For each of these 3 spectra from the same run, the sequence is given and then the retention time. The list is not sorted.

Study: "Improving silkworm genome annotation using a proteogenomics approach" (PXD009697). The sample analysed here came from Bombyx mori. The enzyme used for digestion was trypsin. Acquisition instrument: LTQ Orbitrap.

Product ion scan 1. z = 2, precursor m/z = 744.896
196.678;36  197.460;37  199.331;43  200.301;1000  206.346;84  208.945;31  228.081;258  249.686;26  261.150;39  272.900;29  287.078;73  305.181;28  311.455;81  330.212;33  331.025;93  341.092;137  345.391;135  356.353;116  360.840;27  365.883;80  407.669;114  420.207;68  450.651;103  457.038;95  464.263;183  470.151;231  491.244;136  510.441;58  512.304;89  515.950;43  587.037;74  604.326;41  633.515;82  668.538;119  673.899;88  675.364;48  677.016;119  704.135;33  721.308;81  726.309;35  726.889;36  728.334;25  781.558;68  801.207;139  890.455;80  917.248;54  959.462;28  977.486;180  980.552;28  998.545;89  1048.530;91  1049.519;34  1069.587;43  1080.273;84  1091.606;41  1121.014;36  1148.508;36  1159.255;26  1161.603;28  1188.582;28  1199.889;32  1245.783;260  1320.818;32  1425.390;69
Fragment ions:
* 305.181 = y3+
* 420.207 = y4+
* 491.244 = y5+
* 512.304 = b5+
* 604.326 = y6+
* 675.364 = y7+
* 890.455 = y9+
* 977.486 = y10+
* 998.545 = b10+
* 1048.530 = y11+
* 1069.587 = b11+
* 1161.603 = y12+
Best candidate: VVELASNTAIADSAK (almost certain)
Eluted at 36.8 min

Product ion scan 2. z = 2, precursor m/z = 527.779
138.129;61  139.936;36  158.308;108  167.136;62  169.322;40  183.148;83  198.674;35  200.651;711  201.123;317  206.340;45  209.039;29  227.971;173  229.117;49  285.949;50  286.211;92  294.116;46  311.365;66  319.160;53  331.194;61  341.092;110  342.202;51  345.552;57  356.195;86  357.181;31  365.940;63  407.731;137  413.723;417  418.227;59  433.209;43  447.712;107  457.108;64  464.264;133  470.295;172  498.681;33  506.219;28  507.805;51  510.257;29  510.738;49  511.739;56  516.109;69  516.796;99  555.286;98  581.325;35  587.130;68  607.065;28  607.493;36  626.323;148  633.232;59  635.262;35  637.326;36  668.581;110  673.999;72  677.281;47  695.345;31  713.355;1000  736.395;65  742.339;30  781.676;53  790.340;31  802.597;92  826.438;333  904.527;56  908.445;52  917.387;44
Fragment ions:
* 201.123 = a2+
* 229.117 = b2+
* 319.160 = y3+
* 342.202 = b3+
* 357.181 = y7++
* 413.723 = y8++
* 418.227 = y4+
* 555.286 = y5+
* 626.323 = y6+
* 637.326 = b6+
* 695.345 = y7-H2O+
* 713.355 = y7+
* 736.395 = b7+
* 826.438 = y8+
* 908.445 = b9+
Best candidate: DLISAHVGDK (almost certain)
Eluted at 25.5 min

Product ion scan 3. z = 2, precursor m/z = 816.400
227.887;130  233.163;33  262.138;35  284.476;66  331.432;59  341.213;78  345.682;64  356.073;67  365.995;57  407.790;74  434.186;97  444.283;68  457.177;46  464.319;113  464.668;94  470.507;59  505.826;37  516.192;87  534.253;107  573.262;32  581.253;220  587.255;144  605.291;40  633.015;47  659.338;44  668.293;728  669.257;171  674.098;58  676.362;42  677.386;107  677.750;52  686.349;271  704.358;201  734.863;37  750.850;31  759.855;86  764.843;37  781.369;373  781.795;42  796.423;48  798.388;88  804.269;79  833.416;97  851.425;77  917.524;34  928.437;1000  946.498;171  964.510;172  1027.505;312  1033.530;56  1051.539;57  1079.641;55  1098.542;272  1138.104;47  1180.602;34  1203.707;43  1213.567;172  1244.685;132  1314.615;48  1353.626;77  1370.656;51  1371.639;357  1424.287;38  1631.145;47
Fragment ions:
* 233.163 = a2+
* 262.138 = y2+
* 434.186 = y4+
* 534.253 = b5+
* 581.253 = y5+
* 605.291 = b6+
* 676.362 = a7+
* 686.349 = b7-H2O+
* 704.358 = b7+
* 750.850 = y14-H2O++
* 759.855 = y14++
* 781.369 = y7+
* 833.416 = b8-H2O+
* 851.425 = b8+
* 928.437 = y8+
* 946.498 = b9-H2O+
* 964.510 = b9+
* 1027.505 = y9+
* 1033.530 = b10-H2O+
* 1051.539 = b10+
* 1098.542 = y10+
* 1180.602 = b11-H2O+
* 1213.567 = y11+
* 1314.615 = y12+
* 1353.626 = y13-H2O+
* 1370.656 = b13+
* 1371.639 = y13+
Best candidate: LFGTDAVFLSFGDDK (almost certain)
Eluted at 51.2 min